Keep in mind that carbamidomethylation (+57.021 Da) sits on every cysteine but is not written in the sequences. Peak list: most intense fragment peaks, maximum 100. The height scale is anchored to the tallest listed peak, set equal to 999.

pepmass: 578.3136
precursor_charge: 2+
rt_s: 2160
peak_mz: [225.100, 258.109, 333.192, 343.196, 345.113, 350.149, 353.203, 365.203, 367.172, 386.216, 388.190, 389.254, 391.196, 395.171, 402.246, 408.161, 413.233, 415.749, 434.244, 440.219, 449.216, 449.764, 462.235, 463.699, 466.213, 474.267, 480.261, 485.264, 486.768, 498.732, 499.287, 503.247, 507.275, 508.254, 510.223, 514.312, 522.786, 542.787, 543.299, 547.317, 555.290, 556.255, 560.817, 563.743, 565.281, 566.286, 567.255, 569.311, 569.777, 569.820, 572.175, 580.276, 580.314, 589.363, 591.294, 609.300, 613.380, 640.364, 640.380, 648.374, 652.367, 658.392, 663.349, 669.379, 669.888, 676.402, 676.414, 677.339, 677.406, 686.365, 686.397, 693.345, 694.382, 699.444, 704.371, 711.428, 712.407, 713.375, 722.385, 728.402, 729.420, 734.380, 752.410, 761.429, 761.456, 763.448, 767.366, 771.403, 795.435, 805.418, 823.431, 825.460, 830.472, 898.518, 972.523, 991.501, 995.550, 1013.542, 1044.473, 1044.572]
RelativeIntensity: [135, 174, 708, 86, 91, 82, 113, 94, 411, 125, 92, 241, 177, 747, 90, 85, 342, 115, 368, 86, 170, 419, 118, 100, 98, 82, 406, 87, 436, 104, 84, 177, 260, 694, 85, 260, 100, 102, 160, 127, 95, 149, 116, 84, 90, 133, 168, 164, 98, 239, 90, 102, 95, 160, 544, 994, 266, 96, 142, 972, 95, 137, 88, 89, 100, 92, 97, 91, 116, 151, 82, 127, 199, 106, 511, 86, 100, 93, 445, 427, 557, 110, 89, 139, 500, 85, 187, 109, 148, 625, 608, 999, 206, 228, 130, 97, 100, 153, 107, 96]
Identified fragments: 609.300 b_6, 648.374 y_5, 395.171 b_4, 333.192 y_2, 508.254 b_5, 805.418 b_8-H2O, 823.431 b_8, 591.294 b_6-H2O, 704.371 b_7-H2O, 761.456 y_6, 722.385 b_7, 449.764 y_7++, 367.172 a_4, 480.261 a_5, 434.244 y_3, 507.275 y_8++, 898.518 y_7, 258.109 b_3, 569.311 precursor-H2O++, 1013.542 y_8, 795.435 a_8, 547.317 y_4, 542.787 y_9++, 991.501 b_9-H2O
Proposed peptides:
1. AADHLTITWK - 0.99
Mass error: +3.7 ppm
Share of listed intensity explained: 48%
Bonds covered: 8 of 9
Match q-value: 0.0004
Stretches of unproven order: W9-K10

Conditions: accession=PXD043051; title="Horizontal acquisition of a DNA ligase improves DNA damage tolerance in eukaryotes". Species of origin: Adineta vaga. The sample: material: whole animal soluble protein extract. Proteins were cut into peptides with trypsin. The instrument used was timsTOF Pro.